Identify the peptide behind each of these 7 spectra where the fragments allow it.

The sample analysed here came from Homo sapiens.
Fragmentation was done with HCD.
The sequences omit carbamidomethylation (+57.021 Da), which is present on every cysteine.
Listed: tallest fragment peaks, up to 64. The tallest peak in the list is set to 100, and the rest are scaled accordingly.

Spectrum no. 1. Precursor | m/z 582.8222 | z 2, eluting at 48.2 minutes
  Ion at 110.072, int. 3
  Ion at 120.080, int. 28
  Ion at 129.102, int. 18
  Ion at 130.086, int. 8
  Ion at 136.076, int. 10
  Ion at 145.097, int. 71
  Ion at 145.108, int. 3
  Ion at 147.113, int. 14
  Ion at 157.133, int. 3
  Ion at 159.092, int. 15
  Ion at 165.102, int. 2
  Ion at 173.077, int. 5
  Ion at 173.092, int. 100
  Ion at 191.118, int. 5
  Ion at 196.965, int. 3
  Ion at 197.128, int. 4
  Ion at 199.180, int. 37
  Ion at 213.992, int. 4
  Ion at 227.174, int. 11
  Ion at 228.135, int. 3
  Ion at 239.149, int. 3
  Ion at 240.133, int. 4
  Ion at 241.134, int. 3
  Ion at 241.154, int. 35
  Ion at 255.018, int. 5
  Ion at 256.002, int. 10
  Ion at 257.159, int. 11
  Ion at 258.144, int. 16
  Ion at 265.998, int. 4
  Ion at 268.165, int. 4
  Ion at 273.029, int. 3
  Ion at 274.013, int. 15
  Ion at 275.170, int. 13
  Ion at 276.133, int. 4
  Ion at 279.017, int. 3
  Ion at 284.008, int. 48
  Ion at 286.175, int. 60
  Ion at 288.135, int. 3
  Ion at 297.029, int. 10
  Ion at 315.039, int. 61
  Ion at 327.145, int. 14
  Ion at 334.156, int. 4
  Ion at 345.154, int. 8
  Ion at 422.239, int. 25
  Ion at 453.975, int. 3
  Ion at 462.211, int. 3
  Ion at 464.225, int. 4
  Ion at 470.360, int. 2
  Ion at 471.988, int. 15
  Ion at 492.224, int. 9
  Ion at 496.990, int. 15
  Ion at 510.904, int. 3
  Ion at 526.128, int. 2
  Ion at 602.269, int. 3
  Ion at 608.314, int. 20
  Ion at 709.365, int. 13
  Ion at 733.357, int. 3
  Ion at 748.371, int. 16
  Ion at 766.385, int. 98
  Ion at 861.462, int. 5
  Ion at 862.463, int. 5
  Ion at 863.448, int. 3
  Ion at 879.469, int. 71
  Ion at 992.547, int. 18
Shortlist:
1) TAIIGTWFQK (confident, 99%)
Matched intensity: 71%
Protein's organism: Homo sapiens
Marked peaks: 173.092 (b2); 766.385 (y6); 145.097 (a2); 879.469 (y7); 286.175 (b3); 199.180 (int. II-CO); 120.080 (Imm-F); 422.239 (y3); 608.314 (y4); 992.547 (y8); 129.102 (y1-H2O); 258.144 (y2-NH3); 748.371 (y6-H2O); 159.092 (Imm-W); 327.145 (int. GTW-H2O); 147.113 (y1); 275.170 (y2); 709.365 (y5); 257.159 (y2-H2O); 227.174 (int. II); 492.224 (int. GTWF); 345.154 (int. GTW); 130.086 (y1-NH3); 862.463 (y7-H2O isotope); 861.462 (y7-H2O); 276.133 (int. FQ); 268.165 (b3-H2O); 334.156 (int. WF); 288.135 (int. TW); 462.211 (int. WFQ)

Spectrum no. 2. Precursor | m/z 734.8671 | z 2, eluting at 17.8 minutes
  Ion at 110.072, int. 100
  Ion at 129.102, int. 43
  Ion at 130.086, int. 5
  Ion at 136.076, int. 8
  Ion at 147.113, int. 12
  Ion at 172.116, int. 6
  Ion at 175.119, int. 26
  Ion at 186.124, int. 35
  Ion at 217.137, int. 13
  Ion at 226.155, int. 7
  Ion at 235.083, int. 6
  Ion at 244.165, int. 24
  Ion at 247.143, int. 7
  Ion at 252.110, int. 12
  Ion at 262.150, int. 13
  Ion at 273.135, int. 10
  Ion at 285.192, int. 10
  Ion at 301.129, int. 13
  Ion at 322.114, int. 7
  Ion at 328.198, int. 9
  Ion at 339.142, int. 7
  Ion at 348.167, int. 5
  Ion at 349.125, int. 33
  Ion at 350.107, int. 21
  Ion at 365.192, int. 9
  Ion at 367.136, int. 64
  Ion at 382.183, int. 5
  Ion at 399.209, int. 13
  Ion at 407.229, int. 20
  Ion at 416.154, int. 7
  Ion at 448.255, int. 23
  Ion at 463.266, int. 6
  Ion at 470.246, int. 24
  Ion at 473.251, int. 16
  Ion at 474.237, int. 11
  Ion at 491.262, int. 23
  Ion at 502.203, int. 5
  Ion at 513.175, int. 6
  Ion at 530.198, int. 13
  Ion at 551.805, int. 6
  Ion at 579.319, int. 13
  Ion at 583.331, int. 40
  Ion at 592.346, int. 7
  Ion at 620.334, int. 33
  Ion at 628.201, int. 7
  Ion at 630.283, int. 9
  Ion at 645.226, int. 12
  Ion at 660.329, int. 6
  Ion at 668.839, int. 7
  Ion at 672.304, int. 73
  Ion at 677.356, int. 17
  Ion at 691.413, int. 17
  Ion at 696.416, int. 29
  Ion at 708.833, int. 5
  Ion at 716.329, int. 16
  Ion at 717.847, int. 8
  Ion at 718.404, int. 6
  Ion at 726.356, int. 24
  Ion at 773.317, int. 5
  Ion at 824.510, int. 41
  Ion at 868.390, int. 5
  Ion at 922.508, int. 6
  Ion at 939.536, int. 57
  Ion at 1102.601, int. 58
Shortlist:
1) N(deam)NHYDKILAHSR (probable, 85%)
2) NN(deam)HYDKILAHSR (unlikely, 15%)
Same sequence; the site is what is uncertain.
Matched intensity: 61%
Protein's organism: Homo sapiens
Marked peaks, taking the likeliest candidate: 110.072 (Imm-H); 367.136 (b3); 1102.601 (y9); 939.536 (y8); 824.510 (y7); 583.331 (y5); 349.125 (b3-H2O); 620.334 (y10^2+); 696.416 (y6); 175.119 (y1); 470.246 (y4); 726.356 (parent-NH3^2+); 350.107 (b3-NH3); 677.356 (y11^2+); 301.129 (int. HY); 399.209 (y3); 262.150 (y2); 530.198 (b4); 645.226 (b5); 252.110 (int. NH); 273.135 (int. HY-CO); 136.076 (Imm-Y); 339.142 (a3); 416.154 (int. HYD); 628.201 (b5-NH3); 668.839 (y11-NH3^2+); 922.508 (y8-NH3); 513.175 (b4-NH3); 551.805 (y9^2+); 773.317 (b6); 382.183 (y3-NH3); 868.390 (b7-H2O); 502.203 (a4)

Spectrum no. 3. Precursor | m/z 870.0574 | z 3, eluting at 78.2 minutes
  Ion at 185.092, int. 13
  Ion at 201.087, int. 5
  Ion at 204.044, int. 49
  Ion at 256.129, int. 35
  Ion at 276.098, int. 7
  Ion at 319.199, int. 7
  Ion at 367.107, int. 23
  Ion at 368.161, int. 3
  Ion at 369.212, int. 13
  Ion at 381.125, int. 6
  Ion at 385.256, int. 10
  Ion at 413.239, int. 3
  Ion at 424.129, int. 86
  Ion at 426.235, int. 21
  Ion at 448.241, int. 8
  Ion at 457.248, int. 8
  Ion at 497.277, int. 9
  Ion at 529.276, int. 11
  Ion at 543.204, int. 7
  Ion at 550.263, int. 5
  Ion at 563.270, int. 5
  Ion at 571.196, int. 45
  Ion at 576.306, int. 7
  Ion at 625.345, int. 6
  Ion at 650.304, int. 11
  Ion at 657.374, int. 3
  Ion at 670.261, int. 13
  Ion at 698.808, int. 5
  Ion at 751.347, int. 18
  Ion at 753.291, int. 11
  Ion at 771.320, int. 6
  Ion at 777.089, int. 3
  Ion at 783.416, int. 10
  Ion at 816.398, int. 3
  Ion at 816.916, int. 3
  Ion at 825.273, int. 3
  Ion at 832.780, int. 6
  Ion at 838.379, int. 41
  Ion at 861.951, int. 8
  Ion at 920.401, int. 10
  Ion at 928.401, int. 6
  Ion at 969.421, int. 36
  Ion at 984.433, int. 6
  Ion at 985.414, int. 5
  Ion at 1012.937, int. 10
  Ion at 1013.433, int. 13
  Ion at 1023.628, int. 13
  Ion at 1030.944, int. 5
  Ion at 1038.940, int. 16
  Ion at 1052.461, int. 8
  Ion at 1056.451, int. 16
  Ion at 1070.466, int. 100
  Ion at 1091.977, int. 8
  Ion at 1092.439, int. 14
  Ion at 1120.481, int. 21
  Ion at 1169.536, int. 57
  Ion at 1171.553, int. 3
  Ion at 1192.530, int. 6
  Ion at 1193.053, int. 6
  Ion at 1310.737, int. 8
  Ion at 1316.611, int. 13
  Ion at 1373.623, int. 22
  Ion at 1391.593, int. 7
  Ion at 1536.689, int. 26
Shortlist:
1) TNARSPGAR(cit)CYGFVTMSTSDEATK (possible, 50%)
2) TN(deam)ARSPGARCYGFVTMSTSDEATK (unlikely, 30%)
3) TNARSPGARCYGFVTMSTSDEATK selected as M+1 (unlikely, 10%)
Protein's organism: Homo sapiens
Marked peaks, taking the likeliest candidate: 1070.466 (y10); 1169.536 (y11); 838.379 (y8); 969.421 (y9); 1536.689 (y14); 1373.623 (y13); 751.347 (y7); 1316.611 (y12); 650.304 (y6); 1052.461 (y10-H2O); 448.241 (y4); 319.199 (y3); 381.125 (int. CYG); 563.270 (y5); 368.161 (int. YGF)

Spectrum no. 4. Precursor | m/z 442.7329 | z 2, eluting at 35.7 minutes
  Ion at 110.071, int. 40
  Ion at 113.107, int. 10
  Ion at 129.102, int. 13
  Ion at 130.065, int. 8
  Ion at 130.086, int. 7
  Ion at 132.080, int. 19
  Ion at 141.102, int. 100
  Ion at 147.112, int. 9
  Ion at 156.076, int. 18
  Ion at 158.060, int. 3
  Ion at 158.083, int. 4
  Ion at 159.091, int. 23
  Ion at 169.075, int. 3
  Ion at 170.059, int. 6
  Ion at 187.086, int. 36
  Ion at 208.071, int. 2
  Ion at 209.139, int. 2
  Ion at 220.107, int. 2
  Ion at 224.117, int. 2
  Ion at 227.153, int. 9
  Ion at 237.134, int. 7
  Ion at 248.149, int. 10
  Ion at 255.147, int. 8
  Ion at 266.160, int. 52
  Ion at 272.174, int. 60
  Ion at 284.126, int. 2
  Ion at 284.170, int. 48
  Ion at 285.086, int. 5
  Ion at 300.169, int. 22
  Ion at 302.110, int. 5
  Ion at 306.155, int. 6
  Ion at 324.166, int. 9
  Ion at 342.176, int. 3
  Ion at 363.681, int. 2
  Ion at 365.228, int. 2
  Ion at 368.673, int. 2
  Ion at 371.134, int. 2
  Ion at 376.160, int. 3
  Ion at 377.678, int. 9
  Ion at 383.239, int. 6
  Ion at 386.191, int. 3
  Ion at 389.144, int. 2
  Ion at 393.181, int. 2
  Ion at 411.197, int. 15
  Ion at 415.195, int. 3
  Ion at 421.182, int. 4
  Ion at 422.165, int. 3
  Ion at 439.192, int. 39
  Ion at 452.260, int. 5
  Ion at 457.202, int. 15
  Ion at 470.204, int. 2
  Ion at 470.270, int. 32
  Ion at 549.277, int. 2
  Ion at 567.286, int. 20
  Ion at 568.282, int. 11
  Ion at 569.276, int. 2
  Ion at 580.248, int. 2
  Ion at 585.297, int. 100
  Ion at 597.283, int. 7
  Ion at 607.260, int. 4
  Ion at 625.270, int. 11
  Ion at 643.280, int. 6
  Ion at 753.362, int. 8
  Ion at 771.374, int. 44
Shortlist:
1) LWDSVHK (confident, 99%)
Matched intensity: 63%
Protein's organism: Homo sapiens
Marked peaks: 585.297 (y5); 272.174 (a2); 266.160 (y2-H2O); 284.170 (y2); 771.374 (y6); 110.071 (Imm-H); 439.192 (int. DSVH); 470.270 (y4); 159.091 (Imm-W); 300.169 (b2); 567.286 (y5-H2O); 129.102 (y1-H2O); 324.166 (int. SVH); 147.112 (y1); 377.678 (y6-NH3^2+); 753.362 (y6-H2O); 130.086 (y1-NH3); 237.134 (int. VH); 306.155 (int. SVH-H2O); 383.239 (y3); 452.260 (y4-H2O); 302.110 (int. WD); 386.191 (y6^2+); 415.195 (b3); 371.134 (int. WDS-H2O); 389.144 (int. WDS); 209.139 (int. VH-CO); 365.228 (y3-H2O)

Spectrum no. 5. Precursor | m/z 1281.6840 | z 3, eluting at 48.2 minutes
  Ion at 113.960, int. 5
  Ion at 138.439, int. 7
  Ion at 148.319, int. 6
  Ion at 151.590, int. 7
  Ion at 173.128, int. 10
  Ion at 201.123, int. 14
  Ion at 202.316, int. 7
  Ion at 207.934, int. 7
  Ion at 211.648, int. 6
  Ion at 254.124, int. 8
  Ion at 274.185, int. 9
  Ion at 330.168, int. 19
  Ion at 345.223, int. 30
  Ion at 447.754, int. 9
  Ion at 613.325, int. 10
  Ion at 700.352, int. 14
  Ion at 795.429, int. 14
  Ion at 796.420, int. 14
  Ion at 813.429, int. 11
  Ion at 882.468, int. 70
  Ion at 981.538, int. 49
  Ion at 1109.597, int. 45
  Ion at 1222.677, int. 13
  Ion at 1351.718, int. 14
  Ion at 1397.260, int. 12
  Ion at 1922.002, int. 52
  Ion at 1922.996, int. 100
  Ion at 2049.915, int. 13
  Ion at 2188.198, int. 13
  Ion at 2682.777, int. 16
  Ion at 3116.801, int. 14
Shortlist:
1) (ac)-HKANEYYPVVLIPAGARSIEIQELQVSSSYLAVR (probable, 90%)
Matched intensity: 73%
Protein's organism: Homo sapiens
Marked peaks: 1922.996 (b17 isotope); 882.468 (y8); 1922.002 (b17); 981.538 (y9); 1109.597 (y10); 345.223 (y3); 330.168 (int. SIE); 1351.718 (y12); 795.429 (y7); 201.123 (int. SI); 2188.198 (y20-H2O); 1222.677 (y11); 173.128 (int. SI-CO); 274.185 (y2)

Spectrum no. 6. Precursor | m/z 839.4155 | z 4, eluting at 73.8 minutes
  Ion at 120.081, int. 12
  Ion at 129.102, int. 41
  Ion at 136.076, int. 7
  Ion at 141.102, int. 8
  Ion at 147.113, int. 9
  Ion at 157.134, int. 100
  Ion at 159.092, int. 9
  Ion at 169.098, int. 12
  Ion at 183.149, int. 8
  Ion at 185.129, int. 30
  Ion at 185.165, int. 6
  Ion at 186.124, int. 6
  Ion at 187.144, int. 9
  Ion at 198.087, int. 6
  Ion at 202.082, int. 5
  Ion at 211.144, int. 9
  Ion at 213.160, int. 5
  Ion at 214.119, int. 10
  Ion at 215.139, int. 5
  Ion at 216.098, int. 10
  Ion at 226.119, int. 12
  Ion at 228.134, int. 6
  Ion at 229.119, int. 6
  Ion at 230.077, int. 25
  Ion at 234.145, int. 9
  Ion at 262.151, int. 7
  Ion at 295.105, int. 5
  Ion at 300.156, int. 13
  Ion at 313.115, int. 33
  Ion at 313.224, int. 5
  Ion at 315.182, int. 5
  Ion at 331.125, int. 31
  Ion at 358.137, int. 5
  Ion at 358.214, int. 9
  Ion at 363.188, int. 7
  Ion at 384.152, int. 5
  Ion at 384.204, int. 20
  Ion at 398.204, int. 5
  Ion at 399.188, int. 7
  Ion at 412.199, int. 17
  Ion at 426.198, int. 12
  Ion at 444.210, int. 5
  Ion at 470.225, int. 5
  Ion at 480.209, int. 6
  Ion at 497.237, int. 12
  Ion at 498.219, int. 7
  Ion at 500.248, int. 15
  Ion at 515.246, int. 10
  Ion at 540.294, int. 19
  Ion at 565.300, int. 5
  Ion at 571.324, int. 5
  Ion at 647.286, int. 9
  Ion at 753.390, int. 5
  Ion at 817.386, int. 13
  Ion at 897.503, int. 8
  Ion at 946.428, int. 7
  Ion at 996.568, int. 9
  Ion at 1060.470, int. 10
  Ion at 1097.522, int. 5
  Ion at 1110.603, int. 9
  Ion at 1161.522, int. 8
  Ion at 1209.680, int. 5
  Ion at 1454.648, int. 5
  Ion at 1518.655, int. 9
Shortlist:
1) ALDNTLPAGWKPLFVNVNDQTNEGIM(ox)HESK (probable, 90%)
Matched intensity: 65%
Protein's organism: Homo sapiens
Marked peaks: 157.134 (a2); 129.102 (y1-H2O); 313.115 (int. DNT-H2O); 331.125 (int. DNT); 185.129 (b2); 540.294 (int. PAGWK); 412.199 (int. PAGW); 500.248 (y4); 817.386 (y7); 300.156 (b3); 120.081 (Imm-F); 226.119 (int. PAG); 497.237 (b5-H2O); 515.246 (b5); 1060.470 (y9); 234.145 (y2); 358.214 (int. PLF); 647.286 (y5); 159.092 (Imm-W); 147.113 (y1); 1518.655 (y13); 1161.522 (y10); 498.219 (b5-NH3); 946.428 (y8); 363.188 (y3); 1454.648 (y13-CH4SO); 571.324 (int. PLFVN); 444.210 (int. LDNT); 753.390 (y7-CH4SO); 1097.522 (y10-CH4SO); 358.137 (int. NDQ)

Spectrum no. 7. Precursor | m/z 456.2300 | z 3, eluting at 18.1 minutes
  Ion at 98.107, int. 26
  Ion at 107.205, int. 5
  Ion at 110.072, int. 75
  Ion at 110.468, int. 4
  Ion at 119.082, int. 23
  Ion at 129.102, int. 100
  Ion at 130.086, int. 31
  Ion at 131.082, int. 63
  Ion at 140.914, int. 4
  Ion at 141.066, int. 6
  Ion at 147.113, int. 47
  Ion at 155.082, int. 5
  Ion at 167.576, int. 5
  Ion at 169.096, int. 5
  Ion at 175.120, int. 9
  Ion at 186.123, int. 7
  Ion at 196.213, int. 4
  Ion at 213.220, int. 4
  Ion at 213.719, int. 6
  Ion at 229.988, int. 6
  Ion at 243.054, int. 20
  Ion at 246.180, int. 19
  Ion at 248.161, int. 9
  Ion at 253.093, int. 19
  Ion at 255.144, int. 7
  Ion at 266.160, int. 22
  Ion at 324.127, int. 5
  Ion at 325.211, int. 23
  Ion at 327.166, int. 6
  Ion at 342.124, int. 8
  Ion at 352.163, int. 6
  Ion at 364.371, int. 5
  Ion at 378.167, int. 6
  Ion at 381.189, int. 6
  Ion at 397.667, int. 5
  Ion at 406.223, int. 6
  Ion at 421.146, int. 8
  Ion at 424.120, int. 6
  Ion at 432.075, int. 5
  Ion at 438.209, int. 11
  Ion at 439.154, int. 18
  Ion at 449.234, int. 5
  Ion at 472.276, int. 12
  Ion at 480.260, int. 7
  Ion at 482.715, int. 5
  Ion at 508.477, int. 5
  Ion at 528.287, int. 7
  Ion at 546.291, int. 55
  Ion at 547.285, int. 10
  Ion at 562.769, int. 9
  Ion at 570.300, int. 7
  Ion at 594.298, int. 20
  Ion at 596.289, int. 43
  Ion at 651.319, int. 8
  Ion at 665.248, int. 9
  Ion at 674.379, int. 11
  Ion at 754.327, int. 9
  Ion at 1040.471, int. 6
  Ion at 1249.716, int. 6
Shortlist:
1) (ac)-DWIRCRQYK (possible, 60%)
Marked peaks: 129.102 (y1-H2O); 147.113 (y1); 596.289 (b4-NH3); 130.086 (y1-NH3); 1040.471 (b7-NH3); 378.167 (b5-H2O^2+)